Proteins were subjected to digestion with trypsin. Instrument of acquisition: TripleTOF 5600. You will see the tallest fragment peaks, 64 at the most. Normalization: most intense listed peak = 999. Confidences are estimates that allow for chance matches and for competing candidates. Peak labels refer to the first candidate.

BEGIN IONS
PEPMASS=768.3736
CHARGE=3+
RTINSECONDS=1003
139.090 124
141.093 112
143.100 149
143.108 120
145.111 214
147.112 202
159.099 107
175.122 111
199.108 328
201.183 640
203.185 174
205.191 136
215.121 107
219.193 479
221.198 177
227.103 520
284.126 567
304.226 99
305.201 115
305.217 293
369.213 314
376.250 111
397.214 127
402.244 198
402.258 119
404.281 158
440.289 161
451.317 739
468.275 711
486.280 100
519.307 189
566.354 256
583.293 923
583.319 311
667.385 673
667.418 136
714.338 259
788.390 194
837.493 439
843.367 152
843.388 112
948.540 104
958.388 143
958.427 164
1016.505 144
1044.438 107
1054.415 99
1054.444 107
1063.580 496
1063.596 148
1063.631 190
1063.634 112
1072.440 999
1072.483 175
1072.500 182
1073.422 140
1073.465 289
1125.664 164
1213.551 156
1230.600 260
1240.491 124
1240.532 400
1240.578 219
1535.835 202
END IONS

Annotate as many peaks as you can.
a1 = 440.29, y1 = 451.32, b1 = 468.28, y2 = 566.35, b2 = 583.29, y3 = 667.39, b3 = 714.34, y5 = 837.49, b4 = 843.39, y6-H2O = 948.54, b5 = 958.43, b7-H2O = 1054.44, y7 = 1063.60, b7 = 1072.44, b9 = 1240.53

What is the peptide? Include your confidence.
(itraq8)-YN(deam)MEN(deam)GGPAPEGITDK(itraq8), 0.99

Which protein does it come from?
phosphoglucomutase (alpha-D-glucose-1,6-bisphosphate-dependent) (Ahy_A05g022320, A0A444Z2W0), residues 138 to 153.

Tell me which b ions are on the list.
b1, b2, b3, b4, b5, b7 and b9.